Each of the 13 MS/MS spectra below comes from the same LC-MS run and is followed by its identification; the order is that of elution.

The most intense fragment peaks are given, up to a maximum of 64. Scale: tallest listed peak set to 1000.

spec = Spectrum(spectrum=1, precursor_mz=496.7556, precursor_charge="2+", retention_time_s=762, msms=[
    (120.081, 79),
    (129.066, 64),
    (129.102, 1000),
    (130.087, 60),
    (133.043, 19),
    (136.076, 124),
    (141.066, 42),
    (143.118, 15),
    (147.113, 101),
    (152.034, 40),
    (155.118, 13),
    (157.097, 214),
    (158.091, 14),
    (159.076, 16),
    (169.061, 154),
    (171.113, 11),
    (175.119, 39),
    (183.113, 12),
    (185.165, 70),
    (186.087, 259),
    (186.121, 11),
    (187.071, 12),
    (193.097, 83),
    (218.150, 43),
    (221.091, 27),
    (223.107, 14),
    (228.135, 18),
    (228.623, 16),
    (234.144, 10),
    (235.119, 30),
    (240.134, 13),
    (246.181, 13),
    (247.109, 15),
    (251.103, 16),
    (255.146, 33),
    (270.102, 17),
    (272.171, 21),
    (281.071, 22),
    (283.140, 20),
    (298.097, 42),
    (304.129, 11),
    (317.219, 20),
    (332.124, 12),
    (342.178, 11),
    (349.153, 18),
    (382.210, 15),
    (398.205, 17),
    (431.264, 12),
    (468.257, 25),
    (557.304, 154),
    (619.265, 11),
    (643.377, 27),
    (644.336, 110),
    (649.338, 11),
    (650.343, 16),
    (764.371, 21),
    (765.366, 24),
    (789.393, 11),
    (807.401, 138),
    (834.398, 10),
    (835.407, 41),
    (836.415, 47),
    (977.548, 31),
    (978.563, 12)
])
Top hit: GVADDTNVAK with an M+3 precursor
Conf.: 99%
Ion assignments:
- a2, 129.10
- y1-17, 130.09
- int. VA-28, 143.12
- y1, 147.11
- b2, 157.10
- int. AD-28, 159.08
- int. VA, 171.11
- int. AD, 187.07
- y2, 218.15
- b3, 228.14
- y3, 317.22
- y4, 431.26

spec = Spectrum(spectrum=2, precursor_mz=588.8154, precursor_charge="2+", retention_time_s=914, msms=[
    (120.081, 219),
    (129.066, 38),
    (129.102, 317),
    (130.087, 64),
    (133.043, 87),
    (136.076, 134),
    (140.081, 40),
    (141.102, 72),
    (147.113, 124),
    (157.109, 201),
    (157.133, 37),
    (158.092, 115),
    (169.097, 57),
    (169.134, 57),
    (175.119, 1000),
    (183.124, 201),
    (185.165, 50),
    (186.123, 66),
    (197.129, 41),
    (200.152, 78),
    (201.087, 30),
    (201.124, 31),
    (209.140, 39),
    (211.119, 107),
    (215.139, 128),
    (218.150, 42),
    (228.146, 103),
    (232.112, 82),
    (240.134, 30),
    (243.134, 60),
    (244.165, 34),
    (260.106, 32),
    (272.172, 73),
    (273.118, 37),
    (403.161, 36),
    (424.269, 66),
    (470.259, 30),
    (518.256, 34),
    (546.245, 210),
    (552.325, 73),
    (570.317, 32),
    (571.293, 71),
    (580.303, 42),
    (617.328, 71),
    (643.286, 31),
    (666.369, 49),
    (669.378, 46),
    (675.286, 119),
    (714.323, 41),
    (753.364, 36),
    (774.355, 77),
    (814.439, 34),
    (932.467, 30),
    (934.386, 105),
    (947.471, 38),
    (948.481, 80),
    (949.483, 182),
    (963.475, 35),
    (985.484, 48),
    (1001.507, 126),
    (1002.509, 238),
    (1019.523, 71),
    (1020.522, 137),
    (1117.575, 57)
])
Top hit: RAPVQNFADR with an M+3 precursor
Conf.: 99%
Ion assignments:
- immonium F, 120.08
- y1-18, 157.11
- y1-17, 158.09
- y1, 175.12
- a2, 200.15
- b2-17, 211.12
- b2, 228.15
- y2-17, 273.12
- b4, 424.27
- b5, 552.33
- b6, 666.37

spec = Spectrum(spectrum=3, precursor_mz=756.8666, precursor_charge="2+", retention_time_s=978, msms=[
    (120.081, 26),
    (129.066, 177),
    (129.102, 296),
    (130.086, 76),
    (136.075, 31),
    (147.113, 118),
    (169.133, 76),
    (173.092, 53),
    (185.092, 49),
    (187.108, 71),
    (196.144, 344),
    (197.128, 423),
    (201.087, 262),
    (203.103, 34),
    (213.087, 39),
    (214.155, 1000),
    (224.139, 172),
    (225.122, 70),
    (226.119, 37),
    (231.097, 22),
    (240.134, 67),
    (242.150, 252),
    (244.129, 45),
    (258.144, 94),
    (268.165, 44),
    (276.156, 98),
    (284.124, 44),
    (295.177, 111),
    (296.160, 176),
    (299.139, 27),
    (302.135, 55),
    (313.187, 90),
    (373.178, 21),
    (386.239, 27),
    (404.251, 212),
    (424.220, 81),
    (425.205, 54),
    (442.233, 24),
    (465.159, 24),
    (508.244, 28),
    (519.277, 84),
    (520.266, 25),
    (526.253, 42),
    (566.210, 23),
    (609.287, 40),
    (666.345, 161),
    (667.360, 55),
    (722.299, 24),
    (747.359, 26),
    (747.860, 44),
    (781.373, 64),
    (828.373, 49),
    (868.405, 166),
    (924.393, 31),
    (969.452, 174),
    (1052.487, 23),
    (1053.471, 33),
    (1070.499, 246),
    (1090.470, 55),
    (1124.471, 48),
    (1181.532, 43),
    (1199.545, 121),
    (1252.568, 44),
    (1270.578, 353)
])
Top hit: QIAETTSDFDKEK with an M+1 precursor
Conf.: 99%
Ion assignments:
- immonium F, 120.08
- y1-18, 129.10
- y1-17, 130.09
- y1, 147.11
- int. AE-28, 173.09
- int. TT-18, 185.09
- int. AE, 201.09
- int. TT, 203.10
- int. ET-18, 213.09
- a2, 214.16
- b2-18, 224.14
- b2-17, 225.12
- int. ET, 231.10
- b2, 242.15
- int. DK, 244.13
- y2-18, 258.14
- y2, 276.16
- int. AET-18, 284.12
- b3-18, 295.18
- b3-17, 296.16
- int. AET, 302.14
- b3, 313.19
- y3-18, 386.24
- y3, 404.25
- b4-18, 424.22
- b4-17, 425.21
- b4, 442.23
- int. SDFD, 465.16
- y4, 519.28
- b5-17, 526.25
- y5, 666.35
- precursor-18^2+, 747.36
- precursor-18^2+ 13C, 747.86
- y6, 781.37
- b8-18, 828.37
- y7, 868.41
- y8, 969.45
- y9-18, 1052.49
- y9-17, 1053.47
- y9, 1070.50
- b10-18, 1090.47
- y10-18, 1181.53
- y10, 1199.55
- y11-18, 1252.57
- y11, 1270.58

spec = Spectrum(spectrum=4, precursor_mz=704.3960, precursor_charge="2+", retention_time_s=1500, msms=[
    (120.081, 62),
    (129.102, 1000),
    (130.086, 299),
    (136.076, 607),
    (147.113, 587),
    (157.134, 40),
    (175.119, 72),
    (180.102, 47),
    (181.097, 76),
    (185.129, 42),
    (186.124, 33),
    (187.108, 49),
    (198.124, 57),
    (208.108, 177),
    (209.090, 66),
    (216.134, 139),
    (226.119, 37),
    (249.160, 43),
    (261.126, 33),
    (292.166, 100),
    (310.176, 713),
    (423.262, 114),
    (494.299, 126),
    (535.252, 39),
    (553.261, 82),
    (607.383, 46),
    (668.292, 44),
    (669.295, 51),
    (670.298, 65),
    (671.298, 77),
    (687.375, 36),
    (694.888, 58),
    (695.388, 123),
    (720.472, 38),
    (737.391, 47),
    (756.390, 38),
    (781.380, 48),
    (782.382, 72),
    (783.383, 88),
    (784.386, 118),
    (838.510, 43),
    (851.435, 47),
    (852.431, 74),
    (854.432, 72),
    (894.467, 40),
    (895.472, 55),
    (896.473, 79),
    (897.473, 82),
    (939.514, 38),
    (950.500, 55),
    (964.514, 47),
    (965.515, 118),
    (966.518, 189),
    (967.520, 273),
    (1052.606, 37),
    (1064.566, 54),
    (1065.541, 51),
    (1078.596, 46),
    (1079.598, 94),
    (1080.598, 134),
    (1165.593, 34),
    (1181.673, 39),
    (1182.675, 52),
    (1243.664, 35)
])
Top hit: QPSKEDIIAIYK with an M+3 precursor
Conf.: 99%
Ion assignments:
- y1-18, 129.10
- y1-17, 130.09
- immonium Y, 136.08
- y1, 147.11
- int. IA-28, 157.13
- int. IA, 185.13
- a2, 198.12
- b2-18, 208.11
- b2-17, 209.09
- int. SK, 216.13
- b2, 226.12
- y2-18, 292.17
- y2, 310.18
- y3, 423.26
- y4, 494.30
- b5-17, 553.26
- y5, 607.38
- b6-17, 668.29
- b6-17 13C, 669.30
- b6-17 13C2, 670.30
- b6-17 13C3, 671.30
- y6, 720.47
- b7-17, 781.38
- b7-17 13C, 782.38
- b7-17 13C2, 783.38
- b7-17 13C3, 784.39
- b9-18, 964.51
- b9-18 13C, 965.52
- b9-18 13C2, 966.52
- b9-18 13C3, 967.52

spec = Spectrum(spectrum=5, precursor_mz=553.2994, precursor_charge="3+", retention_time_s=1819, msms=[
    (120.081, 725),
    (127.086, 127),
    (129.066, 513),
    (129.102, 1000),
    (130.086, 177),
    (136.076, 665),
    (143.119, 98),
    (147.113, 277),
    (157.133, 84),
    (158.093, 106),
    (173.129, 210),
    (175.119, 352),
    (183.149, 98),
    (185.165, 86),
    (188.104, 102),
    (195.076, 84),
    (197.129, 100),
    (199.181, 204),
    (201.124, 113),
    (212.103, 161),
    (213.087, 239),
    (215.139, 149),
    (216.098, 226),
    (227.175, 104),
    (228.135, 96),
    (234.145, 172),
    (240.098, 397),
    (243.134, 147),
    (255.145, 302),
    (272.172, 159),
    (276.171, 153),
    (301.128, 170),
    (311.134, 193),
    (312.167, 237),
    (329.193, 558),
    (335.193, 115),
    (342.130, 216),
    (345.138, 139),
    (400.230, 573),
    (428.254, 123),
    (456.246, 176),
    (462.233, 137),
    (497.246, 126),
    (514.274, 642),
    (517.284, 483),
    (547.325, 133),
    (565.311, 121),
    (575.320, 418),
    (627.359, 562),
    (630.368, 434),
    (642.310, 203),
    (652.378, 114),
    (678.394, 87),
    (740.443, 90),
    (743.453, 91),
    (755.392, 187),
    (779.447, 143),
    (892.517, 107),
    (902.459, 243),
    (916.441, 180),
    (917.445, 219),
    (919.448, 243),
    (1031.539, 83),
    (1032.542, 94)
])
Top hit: FKGEIPDEILNAGPR with an M+2 precursor
Conf.: 99%
Ion assignments:
- immonium F, 120.08
- y1-17, 158.09
- y1, 175.12
- y2-17, 255.15
- y2, 272.17
- b2, 276.17
- y3-17, 312.17
- y3, 329.19
- int. PDE, 342.13
- y4, 400.23
- int. KGEI, 428.25
- b4, 462.23
- y5-17, 497.25
- y5, 514.27
- a5, 547.33
- b5, 575.32
- y6, 627.36
- y7, 740.44
- b8, 916.44
- b8 13C, 917.45

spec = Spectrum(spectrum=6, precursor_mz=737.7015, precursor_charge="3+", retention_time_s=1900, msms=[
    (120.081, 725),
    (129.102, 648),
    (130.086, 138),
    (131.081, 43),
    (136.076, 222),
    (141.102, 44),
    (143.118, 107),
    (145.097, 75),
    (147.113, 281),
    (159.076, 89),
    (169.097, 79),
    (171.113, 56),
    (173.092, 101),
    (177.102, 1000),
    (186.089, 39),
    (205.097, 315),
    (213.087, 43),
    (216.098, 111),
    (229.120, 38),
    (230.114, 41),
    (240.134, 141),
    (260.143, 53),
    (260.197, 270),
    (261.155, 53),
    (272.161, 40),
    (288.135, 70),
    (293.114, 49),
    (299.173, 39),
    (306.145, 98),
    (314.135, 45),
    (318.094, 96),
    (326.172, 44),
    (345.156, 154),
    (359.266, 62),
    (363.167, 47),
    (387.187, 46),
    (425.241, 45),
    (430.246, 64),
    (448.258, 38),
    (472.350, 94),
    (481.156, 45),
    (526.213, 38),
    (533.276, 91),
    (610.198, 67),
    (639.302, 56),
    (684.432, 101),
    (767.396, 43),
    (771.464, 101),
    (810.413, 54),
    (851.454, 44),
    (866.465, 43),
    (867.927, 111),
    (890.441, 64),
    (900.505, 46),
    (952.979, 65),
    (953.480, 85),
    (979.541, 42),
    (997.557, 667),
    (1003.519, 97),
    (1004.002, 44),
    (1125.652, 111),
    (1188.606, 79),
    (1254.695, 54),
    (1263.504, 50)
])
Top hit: GFTGIDSDYEKPESPDLVLK with an M+1 precursor
Conf.: 99%
Ion assignments:
- immonium F, 120.08
- y1-18, 129.10
- y1-17, 130.09
- int. TG-28, 131.08
- immonium Y, 136.08
- int. GI-28, 143.12
- y1, 147.11
- int. TG, 159.08
- int. GI, 171.11
- a2, 177.10
- b2, 205.10
- int. PD, 213.09
- int. ID, 229.12
- y2, 260.20
- int. TGI, 272.16
- b3-18, 288.14
- int. YE, 293.11
- b3, 306.15
- int. PES, 314.14
- int. DSD, 318.09
- int. PDL, 326.17
- b4-18, 345.16
- y3, 359.27
- b4, 363.17
- int. TGID, 387.19
- int. PDLV, 425.24
- y4, 472.35
- int. DSDY, 481.16
- int. PESPD, 526.21
- int. PESPDL, 639.30
- y6, 684.43
- y7, 771.46
- y14^2+, 810.41
- y15^2+, 867.93
- y8, 900.51
- y17^2+, 952.98
- y17^2+ 13C, 953.48
- y9-18, 979.54
- y9, 997.56
- y10, 1125.65
- y11, 1254.70

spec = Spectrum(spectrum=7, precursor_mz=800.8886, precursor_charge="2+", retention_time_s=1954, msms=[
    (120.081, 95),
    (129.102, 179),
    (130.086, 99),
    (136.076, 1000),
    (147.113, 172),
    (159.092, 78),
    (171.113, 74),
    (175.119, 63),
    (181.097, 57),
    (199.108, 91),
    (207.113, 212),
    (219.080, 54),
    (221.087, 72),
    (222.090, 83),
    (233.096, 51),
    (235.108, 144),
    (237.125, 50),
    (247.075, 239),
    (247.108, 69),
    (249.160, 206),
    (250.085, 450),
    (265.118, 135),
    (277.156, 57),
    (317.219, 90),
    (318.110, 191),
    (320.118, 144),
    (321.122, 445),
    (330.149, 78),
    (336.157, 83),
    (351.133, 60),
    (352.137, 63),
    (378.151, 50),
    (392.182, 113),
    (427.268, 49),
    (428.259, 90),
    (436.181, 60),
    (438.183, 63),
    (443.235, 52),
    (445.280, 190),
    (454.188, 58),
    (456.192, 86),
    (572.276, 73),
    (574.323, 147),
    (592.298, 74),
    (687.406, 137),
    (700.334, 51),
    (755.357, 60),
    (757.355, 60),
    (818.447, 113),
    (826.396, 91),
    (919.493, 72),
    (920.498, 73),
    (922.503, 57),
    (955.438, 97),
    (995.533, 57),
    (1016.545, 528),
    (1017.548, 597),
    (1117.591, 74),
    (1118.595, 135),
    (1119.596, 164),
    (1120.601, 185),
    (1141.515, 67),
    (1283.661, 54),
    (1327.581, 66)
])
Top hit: MDAYTPTMLEQGIK with an M+3 precursor
Conf.: 99%
Ion assignments:
- y1-18, 129.10
- y1-17, 130.09
- immonium Y, 136.08
- y1, 147.11
- a2, 219.08
- b2, 247.08
- y3, 317.22
- b3, 318.11
- int. PTM, 330.15
- int. AYT, 336.16
- y4-18, 427.27
- int. PTML, 443.24
- y4, 445.28
- int. PTMLE, 572.28
- y5, 574.32
- y6, 687.41
- int. PTMLEQ, 700.33
- y7, 818.45
- y8, 919.49
- y8 13C, 920.50
- y9, 1016.55
- y9 13C, 1017.55
- y10, 1117.59
- y10 13C, 1118.60
- y10 13C2, 1119.60
- y10 13C3, 1120.60

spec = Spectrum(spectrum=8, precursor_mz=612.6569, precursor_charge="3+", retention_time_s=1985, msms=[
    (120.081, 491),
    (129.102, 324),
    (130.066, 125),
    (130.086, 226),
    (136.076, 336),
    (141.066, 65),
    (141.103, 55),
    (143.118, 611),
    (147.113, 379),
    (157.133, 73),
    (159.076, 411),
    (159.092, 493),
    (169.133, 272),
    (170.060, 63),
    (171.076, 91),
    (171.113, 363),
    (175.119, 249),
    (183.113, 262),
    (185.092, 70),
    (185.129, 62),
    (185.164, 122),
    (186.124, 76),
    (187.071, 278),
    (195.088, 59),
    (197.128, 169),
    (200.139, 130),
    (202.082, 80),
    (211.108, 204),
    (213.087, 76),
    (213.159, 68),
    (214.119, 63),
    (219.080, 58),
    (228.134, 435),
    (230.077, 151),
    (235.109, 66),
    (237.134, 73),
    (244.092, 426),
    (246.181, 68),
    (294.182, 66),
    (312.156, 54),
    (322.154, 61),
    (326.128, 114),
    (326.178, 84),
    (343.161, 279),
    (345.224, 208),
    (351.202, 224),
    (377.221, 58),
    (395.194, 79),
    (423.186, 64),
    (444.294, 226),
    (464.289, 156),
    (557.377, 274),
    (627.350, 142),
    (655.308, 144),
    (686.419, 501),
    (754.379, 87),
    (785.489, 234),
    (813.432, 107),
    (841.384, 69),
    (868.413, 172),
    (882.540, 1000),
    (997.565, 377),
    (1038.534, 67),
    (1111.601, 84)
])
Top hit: VAIVHGGNSGQWYLGFK with an M+3 precursor
Conf.: 90%
Ion assignments:
- immonium F, 120.08
- y1-18, 129.10
- y1-17, 130.09
- immonium Y, 136.08
- a2, 143.12
- y1, 147.11
- immonium W, 159.09
- b2, 171.11
- y2, 294.18
- y3, 351.20
- y4, 464.29
- y5, 627.35
- y6, 813.43

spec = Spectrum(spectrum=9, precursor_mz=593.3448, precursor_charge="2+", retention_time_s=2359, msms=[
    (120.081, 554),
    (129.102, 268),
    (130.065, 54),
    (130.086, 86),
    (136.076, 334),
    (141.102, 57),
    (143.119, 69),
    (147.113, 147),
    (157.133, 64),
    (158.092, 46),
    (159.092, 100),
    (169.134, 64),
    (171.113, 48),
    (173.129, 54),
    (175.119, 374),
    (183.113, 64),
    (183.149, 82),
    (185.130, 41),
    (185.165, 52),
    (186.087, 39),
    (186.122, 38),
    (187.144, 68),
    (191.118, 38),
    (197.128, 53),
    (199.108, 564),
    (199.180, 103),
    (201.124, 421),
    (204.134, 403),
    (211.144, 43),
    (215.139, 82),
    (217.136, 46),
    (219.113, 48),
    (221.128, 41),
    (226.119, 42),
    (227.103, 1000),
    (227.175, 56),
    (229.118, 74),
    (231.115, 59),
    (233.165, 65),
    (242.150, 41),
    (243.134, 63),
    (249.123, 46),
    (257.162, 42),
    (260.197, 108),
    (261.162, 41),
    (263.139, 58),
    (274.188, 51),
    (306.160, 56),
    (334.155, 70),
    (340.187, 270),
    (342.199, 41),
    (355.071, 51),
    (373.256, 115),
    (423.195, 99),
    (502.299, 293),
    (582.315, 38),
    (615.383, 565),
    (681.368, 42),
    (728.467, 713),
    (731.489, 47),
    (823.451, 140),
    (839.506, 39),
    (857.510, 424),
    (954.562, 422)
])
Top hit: DLPEIIEVVR with an M+3 precursor
Conf.: 99%
Ion assignments:
- y1-17, 158.09
- y1, 175.12
- a2, 201.12
- b2, 229.12
- y2-17, 257.16
- y2, 274.19
- int. LPE, 340.19
- y3, 373.26
- y4, 502.30
- int. PEIIE, 582.32
- y5, 615.38
- y6, 728.47
- y7-18, 839.51
- y7, 857.51
- y8, 954.56

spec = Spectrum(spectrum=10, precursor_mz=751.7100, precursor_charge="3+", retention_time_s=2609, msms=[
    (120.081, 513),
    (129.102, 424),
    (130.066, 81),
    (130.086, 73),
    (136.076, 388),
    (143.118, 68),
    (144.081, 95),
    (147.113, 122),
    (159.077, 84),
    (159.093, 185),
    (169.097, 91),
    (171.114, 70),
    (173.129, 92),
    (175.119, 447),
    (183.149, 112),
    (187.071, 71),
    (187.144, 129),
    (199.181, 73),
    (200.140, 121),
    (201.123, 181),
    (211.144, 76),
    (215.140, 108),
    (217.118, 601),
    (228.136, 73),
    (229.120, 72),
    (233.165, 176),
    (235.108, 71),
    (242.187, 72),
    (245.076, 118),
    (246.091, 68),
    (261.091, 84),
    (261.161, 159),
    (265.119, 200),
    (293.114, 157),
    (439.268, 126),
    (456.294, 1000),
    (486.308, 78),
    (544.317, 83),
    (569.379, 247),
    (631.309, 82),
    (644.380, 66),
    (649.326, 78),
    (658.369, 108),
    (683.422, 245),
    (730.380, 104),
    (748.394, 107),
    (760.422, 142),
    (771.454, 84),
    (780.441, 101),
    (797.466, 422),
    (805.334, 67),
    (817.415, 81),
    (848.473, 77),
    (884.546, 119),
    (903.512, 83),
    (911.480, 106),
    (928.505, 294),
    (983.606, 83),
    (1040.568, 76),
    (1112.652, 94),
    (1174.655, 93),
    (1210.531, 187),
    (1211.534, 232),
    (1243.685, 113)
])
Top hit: EYLKDVSMEDIMNNLPALR with an M+2 precursor
Conf.: 99%
Ion assignments:
- immonium Y, 136.08
- int. PA, 169.10
- y1, 175.12
- int. LP-28, 183.15
- int. NL-28, 200.14
- int. DI-28, 201.12
- int. LP, 211.14
- int. NL, 228.14
- int. DI, 229.12
- int. LK, 242.19
- int. ED, 245.08
- int. MN, 246.09
- int. ME, 261.09
- a2, 265.12
- b2, 293.11
- y4-17, 439.27
- y4, 456.29
- y5, 569.38
- b5-18, 631.31
- b5, 649.33
- y6, 683.42
- b6-18, 730.38
- b6, 748.39
- y7-17, 780.44
- y7, 797.47
- b7-18, 817.42
- y8-17, 911.48
- y8, 928.51
- b10, 1210.53
- b10 13C, 1211.53

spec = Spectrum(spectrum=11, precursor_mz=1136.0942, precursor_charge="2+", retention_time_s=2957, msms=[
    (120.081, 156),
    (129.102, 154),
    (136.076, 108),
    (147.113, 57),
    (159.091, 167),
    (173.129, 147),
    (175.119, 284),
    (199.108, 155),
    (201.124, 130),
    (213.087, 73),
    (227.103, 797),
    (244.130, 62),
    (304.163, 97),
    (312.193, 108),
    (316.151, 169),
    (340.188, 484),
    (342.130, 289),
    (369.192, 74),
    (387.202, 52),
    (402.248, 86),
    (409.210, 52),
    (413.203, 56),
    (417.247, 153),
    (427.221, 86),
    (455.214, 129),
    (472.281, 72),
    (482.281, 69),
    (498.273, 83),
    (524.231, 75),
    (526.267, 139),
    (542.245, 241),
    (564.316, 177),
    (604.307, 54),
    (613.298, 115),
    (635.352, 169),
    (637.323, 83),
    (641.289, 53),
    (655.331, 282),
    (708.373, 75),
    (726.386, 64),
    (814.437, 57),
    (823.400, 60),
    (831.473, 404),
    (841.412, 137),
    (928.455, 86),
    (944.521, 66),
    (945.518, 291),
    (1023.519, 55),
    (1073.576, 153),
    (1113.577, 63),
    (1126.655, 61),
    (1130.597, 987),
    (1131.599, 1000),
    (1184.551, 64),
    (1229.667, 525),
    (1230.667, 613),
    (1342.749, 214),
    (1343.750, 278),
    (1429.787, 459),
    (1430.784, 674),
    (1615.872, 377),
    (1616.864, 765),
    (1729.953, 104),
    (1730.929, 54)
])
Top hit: SLDPEIWSLVGQNPVAFLER with an M+1 precursor
Conf.: 99%
Ion assignments:
- immonium F, 120.08
- immonium W, 159.09
- a2, 173.13
- y1, 175.12
- int. PE-28, 199.11
- b2, 201.12
- int. DP, 213.09
- int. PE, 227.10
- y2, 304.16
- b3, 316.15
- int. PEI, 340.19
- int. DPE, 342.13
- int. IWS-18, 369.19
- int. IWS, 387.20
- b4, 413.20
- y3, 417.25
- int. LDPE, 455.21
- b5-18, 524.23
- int. PEIW, 526.27
- b5, 542.25
- y4, 564.32
- int. PEIWS, 613.30
- y5, 635.35
- b6-18, 637.32
- b6, 655.33
- int. PEIWSL, 726.39
- b7-18, 823.40
- y7, 831.47
- b7, 841.41
- y8, 945.52
- b9-18, 1023.52
- y9, 1073.58
- y10-17, 1113.58
- y10, 1130.60
- y10 13C, 1131.60
- y11, 1229.67
- y11 13C, 1230.67
- y12, 1342.75
- y12 13C, 1343.75
- y13, 1429.79
- y13 13C, 1430.78
- y14, 1615.87
- y14 13C, 1616.86

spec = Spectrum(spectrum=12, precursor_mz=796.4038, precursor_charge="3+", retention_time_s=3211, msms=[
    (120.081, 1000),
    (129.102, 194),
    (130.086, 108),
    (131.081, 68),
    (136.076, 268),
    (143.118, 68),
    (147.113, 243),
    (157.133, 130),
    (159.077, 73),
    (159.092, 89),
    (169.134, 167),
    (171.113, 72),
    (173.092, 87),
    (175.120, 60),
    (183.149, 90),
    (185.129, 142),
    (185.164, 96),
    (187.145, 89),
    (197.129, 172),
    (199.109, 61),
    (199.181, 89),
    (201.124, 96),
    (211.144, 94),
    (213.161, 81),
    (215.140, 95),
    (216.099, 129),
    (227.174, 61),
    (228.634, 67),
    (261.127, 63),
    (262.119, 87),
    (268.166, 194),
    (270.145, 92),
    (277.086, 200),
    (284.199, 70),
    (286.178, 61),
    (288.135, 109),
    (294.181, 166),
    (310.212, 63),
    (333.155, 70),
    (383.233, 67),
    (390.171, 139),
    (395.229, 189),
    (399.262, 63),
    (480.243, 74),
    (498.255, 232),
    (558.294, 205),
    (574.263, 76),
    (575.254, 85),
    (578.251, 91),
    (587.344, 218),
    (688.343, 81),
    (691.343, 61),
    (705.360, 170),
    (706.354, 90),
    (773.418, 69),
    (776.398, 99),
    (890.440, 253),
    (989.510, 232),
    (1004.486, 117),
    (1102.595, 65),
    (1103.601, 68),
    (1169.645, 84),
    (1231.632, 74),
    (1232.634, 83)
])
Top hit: GTFNTAISTIM[Oxidation]ELVNAFYTFK with an M+3 precursor
Conf.: 98%
Ion assignments:
- immonium F, 120.08
- y1-18, 129.10
- y1-17, 130.09
- a2, 131.08
- immonium Y, 136.08
- y1, 147.11
- int. AI-28, 157.13
- b2, 159.08
- int. TA, 173.09
- int. AI, 185.13
- int. LV-28, 185.16
- int. TI-28, 187.15
- int. TI-18, 197.13
- int. IS, 201.12
- int. LV, 213.16
- int. TI, 215.14
- int. NT, 216.10
- int. IM[Oxidation], 261.13
- int. FN, 262.12
- int. TAI-18, 268.17
- int. M[Oxidation]E, 277.09
- int. TAI, 286.18
- b3-18, 288.14
- y2, 294.18
- int. NAF, 333.16
- int. IM[Oxidation]E, 390.17
- y3, 395.23
- y4, 558.29
- b6-18, 574.26
- b7, 705.36
- y6, 776.40
- y7, 890.44
- y8, 989.51
- y9, 1102.60
- y9 13C, 1103.60
- y10, 1231.63
- y10 13C, 1232.63

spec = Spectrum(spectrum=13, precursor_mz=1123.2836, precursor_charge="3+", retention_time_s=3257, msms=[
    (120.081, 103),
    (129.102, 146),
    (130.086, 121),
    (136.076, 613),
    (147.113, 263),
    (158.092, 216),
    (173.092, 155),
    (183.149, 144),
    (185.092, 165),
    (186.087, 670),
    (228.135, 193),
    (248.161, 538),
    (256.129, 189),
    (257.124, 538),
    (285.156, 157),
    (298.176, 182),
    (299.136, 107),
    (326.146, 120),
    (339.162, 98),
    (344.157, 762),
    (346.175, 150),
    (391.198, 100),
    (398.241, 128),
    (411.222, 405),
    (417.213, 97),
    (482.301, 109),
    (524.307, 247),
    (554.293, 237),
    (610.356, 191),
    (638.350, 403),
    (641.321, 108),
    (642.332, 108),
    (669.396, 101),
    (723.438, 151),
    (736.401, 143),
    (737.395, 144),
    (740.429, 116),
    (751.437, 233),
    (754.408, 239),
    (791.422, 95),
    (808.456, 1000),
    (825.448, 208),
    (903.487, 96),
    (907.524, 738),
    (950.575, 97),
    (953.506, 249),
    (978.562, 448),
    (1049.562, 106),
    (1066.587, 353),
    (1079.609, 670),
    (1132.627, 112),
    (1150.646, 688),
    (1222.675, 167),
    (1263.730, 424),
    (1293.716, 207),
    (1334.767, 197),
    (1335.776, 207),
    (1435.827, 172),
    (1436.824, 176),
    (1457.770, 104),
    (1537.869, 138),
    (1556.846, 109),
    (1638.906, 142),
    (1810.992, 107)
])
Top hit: NAASPISLAQIGVAYVTATTTALATAVGLNLYTK with an M+3 precursor
Conf.: 99%
Ion assignments:
- y1-18, 129.10
- y1-17, 130.09
- immonium Y, 136.08
- y1, 147.11
- a2, 158.09
- int. TA, 173.09
- int. SP, 185.09
- b2, 186.09
- int. LN, 228.14
- y2, 248.16
- int. ASP, 256.13
- b3, 257.12
- int. GLN, 285.16
- int. SPI, 298.18
- b4-18, 326.15
- b4, 344.16
- int. NLY, 391.20
- int. QIGV, 398.24
- y3, 411.22
- y4, 524.31
- b6, 554.29
- int. PISLAQ, 610.36
- y5, 638.35
- b7, 641.32
- b8-18, 736.40
- y6, 751.44
- b8, 754.41
- y7-17, 791.42
- y7, 808.46
- b9, 825.45
- y8, 907.52
- b10, 953.51
- y9, 978.56
- b11-17, 1049.56
- b11, 1066.59
- y10, 1079.61
- y11-18, 1132.63
- y11, 1150.65
- b13, 1222.68
- y12, 1263.73
- b14, 1293.72
- y13, 1334.77
- y13 13C, 1335.78
- y14, 1435.83
- y14 13C, 1436.82

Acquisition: The proteins underwent trypsin digestion. For these measurements the instrument was Q Exactive HF and fragmentation was done by HCD.